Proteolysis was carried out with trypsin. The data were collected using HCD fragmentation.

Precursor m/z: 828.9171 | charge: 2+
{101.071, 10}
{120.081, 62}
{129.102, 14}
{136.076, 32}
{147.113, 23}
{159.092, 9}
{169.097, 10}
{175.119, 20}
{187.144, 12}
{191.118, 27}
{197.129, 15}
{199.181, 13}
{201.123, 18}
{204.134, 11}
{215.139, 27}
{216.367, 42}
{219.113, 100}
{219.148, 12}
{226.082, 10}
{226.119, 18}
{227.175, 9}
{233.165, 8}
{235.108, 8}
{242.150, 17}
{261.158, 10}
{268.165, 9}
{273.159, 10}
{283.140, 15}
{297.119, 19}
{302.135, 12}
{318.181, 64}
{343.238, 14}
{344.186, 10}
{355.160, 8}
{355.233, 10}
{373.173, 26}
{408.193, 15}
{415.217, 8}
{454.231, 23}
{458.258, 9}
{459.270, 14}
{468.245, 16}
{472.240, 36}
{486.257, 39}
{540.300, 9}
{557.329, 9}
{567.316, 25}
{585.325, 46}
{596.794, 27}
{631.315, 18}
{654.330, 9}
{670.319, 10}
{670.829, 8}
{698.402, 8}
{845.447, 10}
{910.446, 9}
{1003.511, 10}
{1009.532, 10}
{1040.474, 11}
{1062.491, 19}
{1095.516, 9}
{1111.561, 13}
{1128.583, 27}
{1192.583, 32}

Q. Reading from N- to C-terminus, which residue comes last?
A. K (lysine).

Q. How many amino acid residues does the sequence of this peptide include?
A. Its length is 16 residues.

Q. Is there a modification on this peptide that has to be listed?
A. Yes, report oxidation on M14.

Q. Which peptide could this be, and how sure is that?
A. AFVFPGQGAQFVGM[+15.9949]GK - very high, 99%

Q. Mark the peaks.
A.
- immonium Q, 101.071
- immonium F, 120.081
- y1-H2O, 129.102
- y1, 147.113
- a2, 191.118
- y2, 204.134
- b2, 219.113
- internal PGQ, 283.140
- b3, 318.181
- y4, 408.193
- y12++, 596.794
- y6, 654.330
- y13++, 670.319
- y9, 910.446
- b10, 1003.511
- y11, 1095.516
- y12-CH4SO, 1128.583
- y12, 1192.583